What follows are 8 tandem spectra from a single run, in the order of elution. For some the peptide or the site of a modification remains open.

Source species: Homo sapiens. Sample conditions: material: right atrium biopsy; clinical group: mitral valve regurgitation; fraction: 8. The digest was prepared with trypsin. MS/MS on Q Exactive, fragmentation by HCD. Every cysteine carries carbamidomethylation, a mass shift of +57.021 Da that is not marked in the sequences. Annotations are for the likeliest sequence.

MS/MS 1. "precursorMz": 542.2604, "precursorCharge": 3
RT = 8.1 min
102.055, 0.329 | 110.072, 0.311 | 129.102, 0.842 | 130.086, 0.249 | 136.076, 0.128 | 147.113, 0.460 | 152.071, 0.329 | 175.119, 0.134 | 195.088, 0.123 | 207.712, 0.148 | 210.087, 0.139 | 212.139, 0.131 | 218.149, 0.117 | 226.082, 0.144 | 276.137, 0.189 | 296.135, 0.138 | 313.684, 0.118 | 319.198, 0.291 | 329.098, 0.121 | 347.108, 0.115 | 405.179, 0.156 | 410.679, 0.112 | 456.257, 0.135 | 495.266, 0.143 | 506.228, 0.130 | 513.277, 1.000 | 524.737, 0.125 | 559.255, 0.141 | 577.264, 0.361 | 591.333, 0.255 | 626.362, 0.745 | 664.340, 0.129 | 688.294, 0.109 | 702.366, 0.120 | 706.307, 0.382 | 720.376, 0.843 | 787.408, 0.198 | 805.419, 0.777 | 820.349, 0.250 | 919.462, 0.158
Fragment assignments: no ion series assigned
Best candidate: no peptide assigned
Observed mass: 1623.759 Da

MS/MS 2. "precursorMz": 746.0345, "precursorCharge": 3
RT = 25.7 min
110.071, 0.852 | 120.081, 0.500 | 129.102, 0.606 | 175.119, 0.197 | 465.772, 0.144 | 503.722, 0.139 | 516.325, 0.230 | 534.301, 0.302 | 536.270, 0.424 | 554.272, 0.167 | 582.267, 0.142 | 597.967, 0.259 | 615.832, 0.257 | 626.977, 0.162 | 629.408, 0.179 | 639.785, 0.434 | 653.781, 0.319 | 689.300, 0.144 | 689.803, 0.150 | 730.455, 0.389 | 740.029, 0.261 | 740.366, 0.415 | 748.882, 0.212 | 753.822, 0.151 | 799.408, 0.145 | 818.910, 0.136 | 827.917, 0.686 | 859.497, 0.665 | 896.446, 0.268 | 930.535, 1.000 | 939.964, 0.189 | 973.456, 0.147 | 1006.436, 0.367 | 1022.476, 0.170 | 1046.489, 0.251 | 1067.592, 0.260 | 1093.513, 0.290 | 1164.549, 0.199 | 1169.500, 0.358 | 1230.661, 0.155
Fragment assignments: [(175.12, "y1 +R"), (516.33, "y4 +KNV"), (629.41, "y5 +I"), (730.46, "y6 +T"), (859.50, "y7 +E"), (930.54, "y8 +A"), (465.77, "y8(2+)"), (1067.59, "y9 +H"), (534.30, "y9(2+)"), (1230.66, "y10 +Y"), (615.83, "y10(2+)"), (748.88, "y12(2+) +HE"), (799.41, "y13(2+) +T"), (827.92, "y14(2+) +G"), (896.45, "y15(2+) +H"), (939.96, "y16(2+) +S"), (626.98, "y16(3+)"), (582.27, "b5"), (1006.44, "b9"), (503.72, "b9(2+)"), (1169.50, "b10 +Y"), (653.78, "b11(2+) +H"), (689.30, "b12(2+) +A"), (753.82, "b13(2+) +E"), (818.91, "y14-H2O(2+)"), (554.27, "a5"), (740.03, "p-H2O(3+)"), (110.07, "Imm-H"), (120.08, "Imm-F"), (689.80, "b12(2+) isotope"), (740.37, "p-H2O(3+) isotope")]
Best candidate: LN[-17.0265]FSHGTHEYHAETIKNVR (confidence 0.70); something unlisted (confidence 0.30)
Observed mass: 2235.082 Da

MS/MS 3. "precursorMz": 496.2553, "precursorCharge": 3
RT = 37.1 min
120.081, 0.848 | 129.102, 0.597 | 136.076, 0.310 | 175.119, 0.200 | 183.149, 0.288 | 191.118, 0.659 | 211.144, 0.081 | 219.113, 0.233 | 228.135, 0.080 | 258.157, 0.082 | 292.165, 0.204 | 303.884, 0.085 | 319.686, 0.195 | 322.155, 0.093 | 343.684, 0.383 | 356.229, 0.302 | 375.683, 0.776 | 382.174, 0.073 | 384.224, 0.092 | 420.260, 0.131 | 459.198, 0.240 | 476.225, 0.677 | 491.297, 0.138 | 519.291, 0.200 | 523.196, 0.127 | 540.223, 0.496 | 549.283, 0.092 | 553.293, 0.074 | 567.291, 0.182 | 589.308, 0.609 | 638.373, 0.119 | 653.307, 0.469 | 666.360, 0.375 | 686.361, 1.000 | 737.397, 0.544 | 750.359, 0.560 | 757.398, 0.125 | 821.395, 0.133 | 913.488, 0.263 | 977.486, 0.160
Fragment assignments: [(175.12, "y1 +R"), (322.16, "y2 +M[+15.9949]"), (540.22, "y3 +W[+31.9898]"), (653.31, "y4 +L"), (750.36, "y5 +P"), (375.68, "y5(2+)"), (821.40, "y6 +A"), (977.49, "y8 +GV"), (553.29, "y9(2+) +K"), (219.11, "b2 +AF"), (382.17, "b3 +Y"), (567.29, "b5 +KG"), (666.36, "b6 +V"), (737.40, "b7 +A"), (258.16, "y2-CH4SO"), (476.23, "y3-CH4SO"), (523.20, "y3-NH3"), (589.31, "y4-CH4SO"), (686.36, "y5-CH4SO"), (343.68, "y5-CH4SO(2+)"), (757.40, "y6-CH4SO"), (913.49, "y8-CH4SO"), (549.28, "b5-H2O"), (191.12, "a2"), (183.15, "int. PL-CO"), (211.14, "int. PL"), (228.14, "int. GVA"), (292.17, "int. YK"), (356.23, "int. KGVA"), (120.08, "Imm-F"), (136.08, "Imm-Y")]
Best candidate: AFYKGVAPLW[+31.9898]M[+15.9949]R (confidence 0.90)
Calculated mass: 1485.7439 Da | Protein: Solute carrier family 25 member 3 (SLC25A3, Q00325) | Observed mass: 1485.744 Da

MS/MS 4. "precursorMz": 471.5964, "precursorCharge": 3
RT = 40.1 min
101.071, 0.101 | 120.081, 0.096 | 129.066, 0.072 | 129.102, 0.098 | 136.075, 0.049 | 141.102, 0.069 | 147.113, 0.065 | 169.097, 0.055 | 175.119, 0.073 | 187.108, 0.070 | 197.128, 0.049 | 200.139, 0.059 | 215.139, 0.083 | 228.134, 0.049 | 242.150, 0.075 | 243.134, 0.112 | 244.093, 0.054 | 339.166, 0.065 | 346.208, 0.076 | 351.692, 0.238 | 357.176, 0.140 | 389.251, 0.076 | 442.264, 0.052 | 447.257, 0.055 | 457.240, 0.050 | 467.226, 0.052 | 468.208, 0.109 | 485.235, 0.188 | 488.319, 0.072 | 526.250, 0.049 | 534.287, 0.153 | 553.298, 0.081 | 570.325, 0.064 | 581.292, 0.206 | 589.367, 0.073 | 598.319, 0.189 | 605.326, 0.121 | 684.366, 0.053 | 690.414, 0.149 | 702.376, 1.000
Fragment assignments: [(147.11, "y1 +K"), (346.21, "y4 +GAA"), (447.26, "y5 +T"), (534.29, "y6 +S"), (605.33, "y7 +A"), (702.38, "y8 +P"), (351.69, "y8(2+)"), (129.07, "b2 +GA"), (242.15, "b3 +L"), (485.24, "b5 +Q[+0.9840]N"), (598.32, "b6 +I"), (129.10, "y1-H2O"), (200.14, "y2-H2O"), (684.37, "y8-H2O"), (467.23, "b5-H2O"), (468.21, "b5-NH3"), (581.29, "b6-NH3"), (101.07, "a2"), (457.24, "a5"), (570.33, "a6"), (141.10, "int. PA-CO"), (169.10, "int. PA"), (215.14, "int. LQ[+0.9840]-CO"), (228.13, "int. NI"), (243.13, "int. LQ[+0.9840]"), (244.09, "int. Q[+0.9840]N"), (357.18, "int. LQ[+0.9840]N")]
Best candidate: GALQ[+0.9840]NIIPASTGAAK (confidence 0.55); GALQN[+0.9840]IIPASTGAAK (confidence 0.40)
Protein: Glyceraldehyde-3-phosphate dehydrogenase (GAPDH, P04406) | Observed mass: 1411.767 Da

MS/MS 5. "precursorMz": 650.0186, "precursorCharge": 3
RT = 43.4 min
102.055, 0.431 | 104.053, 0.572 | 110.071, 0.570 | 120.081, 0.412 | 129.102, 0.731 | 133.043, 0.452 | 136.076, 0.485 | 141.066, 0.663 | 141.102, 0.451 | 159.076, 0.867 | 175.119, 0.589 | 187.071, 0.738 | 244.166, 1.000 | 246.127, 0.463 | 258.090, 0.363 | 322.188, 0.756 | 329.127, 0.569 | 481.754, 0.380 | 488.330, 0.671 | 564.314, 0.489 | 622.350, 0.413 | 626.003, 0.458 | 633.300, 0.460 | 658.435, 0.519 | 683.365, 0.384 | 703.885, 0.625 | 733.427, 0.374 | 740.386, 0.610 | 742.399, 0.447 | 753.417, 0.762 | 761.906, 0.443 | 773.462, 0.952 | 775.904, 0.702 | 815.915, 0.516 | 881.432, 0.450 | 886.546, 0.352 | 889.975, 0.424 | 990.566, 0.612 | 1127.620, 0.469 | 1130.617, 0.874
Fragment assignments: [(175.12, "y1 +R"), (488.33, "y4 +GKK"), (658.44, "y6 +AV"), (773.46, "y7 +D"), (886.55, "y8 +I"), (1130.62, "y10 +DE"), (622.35, "y11(2+) +I"), (703.89, "y12(2+) +Y"), (753.42, "y13(2+) +V"), (889.98, "y15(2+) +CI"), (626.00, "y16(3+) +P"), (329.13, "b3 +APC"), (141.10, "a2"), (102.06, "Imm-E"), (133.04, "Imm-C(cam)"), (136.08, "Imm-Y")]
Best candidate: APCIVYIDEIDAVGKKR via the M+1 peak (confidence 0.99)
Calculated mass: 1946.0295 Da | Protein: Mitochondrial inner membrane m-AAA protease component paraplegin (SPG7, Q9UQ90) | Observed mass: 1947.034 Da (M+1 peak)

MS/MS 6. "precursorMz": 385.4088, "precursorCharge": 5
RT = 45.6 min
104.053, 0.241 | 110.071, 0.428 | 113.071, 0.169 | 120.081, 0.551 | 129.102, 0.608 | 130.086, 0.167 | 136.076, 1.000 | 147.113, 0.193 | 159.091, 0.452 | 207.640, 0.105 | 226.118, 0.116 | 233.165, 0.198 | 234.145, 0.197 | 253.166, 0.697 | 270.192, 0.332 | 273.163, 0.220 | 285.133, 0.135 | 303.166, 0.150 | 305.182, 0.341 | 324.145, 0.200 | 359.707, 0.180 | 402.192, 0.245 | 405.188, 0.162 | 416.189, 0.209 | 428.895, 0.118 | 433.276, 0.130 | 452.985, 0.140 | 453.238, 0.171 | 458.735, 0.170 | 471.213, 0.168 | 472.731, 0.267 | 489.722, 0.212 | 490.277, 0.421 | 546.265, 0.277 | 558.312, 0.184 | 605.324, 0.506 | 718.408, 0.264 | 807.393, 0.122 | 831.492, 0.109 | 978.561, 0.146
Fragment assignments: [(147.11, "y1 +K"), (234.15, "y2 +S"), (305.18, "y3 +A"), (433.28, "y4 +K"), (605.32, "y6 +GD"), (303.17, "y6(2+)"), (718.41, "y7 +L"), (359.71, "y7(2+)"), (831.49, "y8 +L"), (978.56, "y9 +F"), (558.31, "y10(2+) +H"), (270.19, "b2 +LR"), (490.28, "b4 +YG"), (807.39, "b6 +MW"), (472.73, "b7(2+) +H"), (546.27, "b8(2+) +F"), (129.10, "y1-H2O"), (130.09, "y1-NH3"), (253.17, "b2-NH3"), (285.13, "int. HF"), (324.15, "int. WH"), (471.21, "int. WHF"), (104.05, "Imm-M"), (110.07, "Imm-H"), (120.08, "Imm-F"), (136.08, "Imm-Y"), (159.09, "Imm-W")]
Best candidate: LRYGMWHFLLGDKASK via the M+1 peak (confidence 0.99)
Calculated mass: 1921.0033 Da | Protein: NADH dehydrogenase [ubiquinone] 1 alpha subcomplex subunit 10, mitochondrial (NDUFA10, O95299) | Observed mass: 1922.008 Da (M+1 peak)

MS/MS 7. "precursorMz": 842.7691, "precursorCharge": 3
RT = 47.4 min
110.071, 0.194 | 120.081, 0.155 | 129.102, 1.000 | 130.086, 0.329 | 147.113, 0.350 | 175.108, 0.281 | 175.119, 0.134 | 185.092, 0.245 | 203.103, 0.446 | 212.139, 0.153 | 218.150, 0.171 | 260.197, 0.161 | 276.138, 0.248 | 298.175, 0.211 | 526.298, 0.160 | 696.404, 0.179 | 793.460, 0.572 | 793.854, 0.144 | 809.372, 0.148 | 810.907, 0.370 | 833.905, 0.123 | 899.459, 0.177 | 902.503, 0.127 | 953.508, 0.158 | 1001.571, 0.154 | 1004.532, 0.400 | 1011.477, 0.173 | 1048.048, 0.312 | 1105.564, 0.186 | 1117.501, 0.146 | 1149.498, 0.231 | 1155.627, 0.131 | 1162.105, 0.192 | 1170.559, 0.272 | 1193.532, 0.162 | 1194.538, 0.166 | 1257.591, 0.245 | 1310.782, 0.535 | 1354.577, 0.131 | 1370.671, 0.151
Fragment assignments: [(147.11, "y1 +K"), (260.20, "y2 +I"), (526.30, "y4 +HE"), (696.40, "y6 +GL"), (953.51, "y8 +EQ"), (1170.56, "y10 +GC"), (1257.59, "y11 +S"), (1370.67, "y12 +L"), (899.46, "y16(2+)"), (1004.53, "y18(2+) +PL"), (1048.05, "y19(2+) +S"), (1105.56, "y20(2+) +D"), (1162.11, "y21(2+) +L"), (203.10, "b2 +TT"), (1155.63, "b11"), (129.10, "y1-H2O"), (130.09, "y1-NH3"), (185.09, "b2-H2O"), (298.18, "b3-H2O"), (175.11, "a2"), (110.07, "Imm-H")]
Best candidate: TTLDSPLGKLELSGCEQGLHEIK via the M+1 peak (confidence 0.99)
Calculated mass: 2524.2843 Da | Protein: Methylated-DNA--protein-cysteine methyltransferase (MGMT, P16455) | Observed mass: 2525.285 Da (M+1 peak)

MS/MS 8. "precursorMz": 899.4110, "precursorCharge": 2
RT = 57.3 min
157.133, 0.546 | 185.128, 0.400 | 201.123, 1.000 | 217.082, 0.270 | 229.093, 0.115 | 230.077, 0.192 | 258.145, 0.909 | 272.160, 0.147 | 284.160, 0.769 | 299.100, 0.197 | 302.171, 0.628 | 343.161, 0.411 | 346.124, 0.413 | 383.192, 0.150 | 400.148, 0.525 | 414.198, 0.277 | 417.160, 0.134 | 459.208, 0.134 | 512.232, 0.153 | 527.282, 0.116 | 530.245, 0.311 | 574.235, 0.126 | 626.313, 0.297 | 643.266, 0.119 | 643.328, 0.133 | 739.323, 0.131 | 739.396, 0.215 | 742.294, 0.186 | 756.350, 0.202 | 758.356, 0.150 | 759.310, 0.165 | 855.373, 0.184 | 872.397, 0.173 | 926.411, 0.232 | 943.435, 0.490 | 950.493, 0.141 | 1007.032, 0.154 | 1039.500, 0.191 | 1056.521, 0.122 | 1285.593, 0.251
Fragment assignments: [(299.10, "y2 +S[+79.9663]L"), (400.15, "y3 +T"), (742.29, "y6 +NDI"), (185.13, "b2 +AI"), (272.16, "b3 +S"), (530.25, "b5 +EE"), (643.33, "b6 +L"), (758.36, "b7 +D"), (872.40, "b8 +N"), (943.44, "b9 +A"), (1056.52, "b10 +L"), (1285.59, "b12 +ND"), (201.12, "y2-H3PO4"), (302.17, "y3-H3PO4"), (383.19, "b4-H2O"), (512.23, "b5-H2O"), (1039.50, "b10-NH3"), (157.13, "a2"), (217.08, "int. SE"), (230.08, "int. DN"), (343.16, "int. LDN"), (346.12, "int. SEE"), (414.20, "int. LDNA"), (459.21, "int. ISEE")]
Best candidate: AISEELDNALNDITS[+79.9663]L (confidence 0.99)
Calculated mass: 1796.8081 Da | Protein: Tropomyosin beta chain (TPM2, P07951) | Observed mass: 1796.807 Da